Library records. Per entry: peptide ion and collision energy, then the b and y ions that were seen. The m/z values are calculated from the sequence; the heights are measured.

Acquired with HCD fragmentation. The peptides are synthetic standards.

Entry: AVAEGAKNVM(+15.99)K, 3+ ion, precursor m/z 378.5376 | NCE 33
(147.113 100)[y_1] (171.113 75)[b_2] (294.148 29)[y_2] (382.210 51)[y_7(2+)] (393.217 15)[y_3] (446.731 23)[y_8(2+)] (482.250 60)[y_9(2+)] (635.354 17)[y_5]
(706.392 13)[y_6] (763.413 56)[y_7]

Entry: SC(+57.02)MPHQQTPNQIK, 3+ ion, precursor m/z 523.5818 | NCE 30
(147.113 17)[y_1] (248.070 67)[b_2] (260.197 6)[y_2] (300.179 4)[y_5(2+)] (379.110 2)[b_3] (388.255 3)[y_3] (478.762 1)[y_8(2+)] (502.298 3)[y_4]
(547.291 100)[y_9(2+)] (595.817 83)[y_10(2+)] (599.351 45)[y_5] (613.222 1)[b_5] (661.338 44)[y_11(2+)] (700.399 14)[y_6] (741.353 14)[y_12(2+)] (828.457 13)[y_7]
(869.339 2)[b_7] (956.516 18)[y_8] (970.387 2)[b_8] (1093.575 5)[y_9] (1190.628 2)[y_10]

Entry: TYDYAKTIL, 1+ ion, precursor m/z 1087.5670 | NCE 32
(265.118 17)[b_2] (380.145 100)[b_3] (474.329 28)[y_4] (543.209 23)[b_4] (614.246 26)[b_5] (742.341 20)[b_6] (843.388 64)[b_7]

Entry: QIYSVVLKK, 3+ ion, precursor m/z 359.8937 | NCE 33
(147.113 47)[y_1] (194.650 3)[y_3(2+)] (242.150 12)[b_2] (244.184 9)[y_4(2+)] (275.208 100)[y_2] (293.718 5)[y_5(2+)] (337.234 8)[y_6(2+)] (388.292 85)[y_3]
(405.213 7)[b_3] (418.766 6)[y_7(2+)] (466.284 1)[b_8(2+)] (487.360 89)[y_4] (492.245 5)[b_4] (586.429 28)[y_5] (673.461 43)[y_6] (836.524 4)[y_7]

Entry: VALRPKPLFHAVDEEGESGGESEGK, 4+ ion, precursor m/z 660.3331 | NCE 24
(147.113 2)[y_1] (171.113 2)[b_2] (204.134 12)[y_2] (303.640 2)[y_6(2+)] (332.151 8)[y_7(2+)] (333.177 3)[y_3] (375.667 50)[y_8(2+)] (420.209 16)[y_4]
(440.188 4)[y_9(2+)] (440.298 2)[b_4] (468.699 7)[y_10(2+)] (482.286 8)[b_13(3+)] (525.300 16)[b_14(3+)] (533.220 1)[y_11(2+)] (549.251 9)[y_5] (568.314 35)[b_15(3+)]
(580.359 7)[b_10(2+)] (587.321 35)[b_16(3+)] (606.273 39)[y_6] (615.877 5)[b_11(2+)] (630.335 39)[b_17(3+)] (659.346 22)[b_18(3+)] (663.294 87)[y_7] (665.411 19)[b_12(2+)]
(678.353 2)[b_19(3+)] (697.360 3)[b_20(3+)] (722.925 17)[b_13(2+)] (750.326 100)[y_8] (787.446 41)[b_14(2+)] (851.967 75)[b_15(2+)] (879.369 8)[y_9] (880.478 76)[b_16(2+)]
(944.999 60)[b_17(2+)] (988.515 3)[b_18(2+)]

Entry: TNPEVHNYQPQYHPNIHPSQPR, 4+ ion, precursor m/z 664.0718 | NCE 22
(175.119 1)[y_1] (216.098 29)[b_2] (292.661 4)[y_5(2+)] (523.281 3)[y_9(2+)] (524.267 13)[y_13(3+)] (541.262 1)[b_5] (542.246 5)[b_9(2+)] (584.315 5)[y_5]
(591.810 2)[y_10(2+)] (621.308 1)[y_15(3+)] (654.802 7)[b_11(2+)] (659.322 6)[y_16(3+)] (673.342 3)[y_11(2+)] (690.657 4)[b_17(3+)] (705.009 5)[y_17(3+)] (737.371 1)[y_12(2+)]
(738.031 4)[y_18(3+)] (781.046 2)[y_19(3+)] (785.897 20)[y_13(2+)] (792.363 1)[b_7] (813.396 100)[y_20(3+)] (849.927 2)[y_14(2+)] (931.458 1)[y_15(2+)] (988.480 1)[y_16(2+)]
(1035.482 3)[b_17(2+)] (1045.554 1)[y_9] (1083.485 4)[b_9]

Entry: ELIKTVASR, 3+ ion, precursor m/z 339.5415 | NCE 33
(131.579 1)[y_2(2+)] (167.098 2)[y_3(2+)] (175.119 34)[y_1] (216.632 1)[y_4(2+)] (243.134 2)[b_2] (262.151 35)[y_2] (267.156 1)[y_5(2+)] (331.203 8)[y_6(2+)]
(333.188 100)[y_3] (356.218 1)[b_3] (387.745 1)[y_7(2+)] (432.257 19)[y_4] (484.313 1)[b_4] (533.304 32)[y_5] (585.361 1)[b_5] (661.399 5)[y_6]
(774.483 1)[y_7]

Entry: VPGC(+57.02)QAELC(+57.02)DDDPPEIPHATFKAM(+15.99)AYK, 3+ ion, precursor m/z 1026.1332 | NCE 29
(197.128 2)[b_2] (310.176 2)[y_2] (381.213 1)[y_3] (414.181 2)[b_4] (542.239 4)[b_5] (592.300 3)[y_10(2+)] (599.286 2)[y_5] (613.276 4)[b_6]
(640.826 18)[y_11(2+)] (697.368 5)[y_12(2+)] (742.319 7)[b_7] (810.416 4)[y_14(2+)] (855.403 9)[b_8] (858.943 100)[y_15(2+)] (874.449 2)[y_7] (916.456 2)[y_16(2+)]
(975.497 4)[y_8] (1015.434 3)[b_9] (1046.534 5)[y_9] (1111.498 2)[y_19(2+)] (1130.460 3)[b_10] (1168.040 2)[y_20(2+)] (1183.593 2)[y_10] (1232.562 2)[y_21(2+)]
(1245.487 4)[b_11] (1280.646 20)[y_11] (1360.514 46)[b_12] (1393.730 2)[y_12] (1683.662 1)[b_15] (1716.878 2)[y_15]

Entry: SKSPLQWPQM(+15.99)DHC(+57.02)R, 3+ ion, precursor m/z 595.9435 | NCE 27
(175.119 5)[y_1] (216.134 64)[b_2] (236.608 3)[y_3(2+)] (303.166 26)[b_3] (335.150 6)[y_2] (367.639 1)[y_5(2+)] (400.219 3)[b_4] (414.224 2)[b_7(2+)]
(462.751 2)[b_8(2+)] (472.209 12)[y_3] (480.195 40)[y_7(2+)] (513.303 4)[b_5] (573.234 26)[y_8(2+)] (587.235 5)[y_4] (637.264 13)[y_9(2+)] (641.362 12)[b_6]
(693.806 6)[y_10(2+)] (734.271 8)[y_5] (742.332 82)[y_11(2+)] (785.848 100)[y_12(2+)] (827.441 10)[b_7] (862.329 5)[y_6] (959.382 52)[y_7] (1145.462 14)[y_8]
(1273.520 3)[y_9]

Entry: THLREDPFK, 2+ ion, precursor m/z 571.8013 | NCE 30
(147.113 21)[y_1] (239.114 12)[b_2] (294.181 10)[y_2] (352.198 1)[b_3] (376.688 9)[b_6(2+)] (391.234 61)[y_3] (425.214 11)[b_7(2+)] (498.749 1)[b_8(2+)]
(521.277 2)[y_8(2+)] (637.342 1)[b_5] (752.369 100)[b_6] (849.421 2)[b_7] (904.489 9)[y_7] (996.490 14)[b_8]

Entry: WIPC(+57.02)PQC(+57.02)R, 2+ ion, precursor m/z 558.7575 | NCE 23
(175.119 1)[y_1] (300.171 14)[b_2] (360.649 1)[y_5(2+)] (397.223 1)[b_3] (409.176 100)[y_6(2+)] (465.718 1)[y_7(2+)] (557.254 1)[b_4] (560.261 5)[y_4]
(720.292 1)[y_5] (817.344 47)[y_6] (930.428 1)[y_7]

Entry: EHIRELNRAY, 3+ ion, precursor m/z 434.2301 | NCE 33
(182.081 14)[y_1] (253.118 3)[y_2] (267.109 11)[b_2] (268.651 1)[b_4(2+)] (389.714 1)[b_6(2+)] (409.219 4)[y_3] (461.249 46)[y_7(2+)] (517.791 100)[y_8(2+)]
(523.262 27)[y_4] (560.305 3)[b_9(2+)] (586.320 20)[y_9(2+)] (636.346 10)[y_5] (765.389 9)[y_6]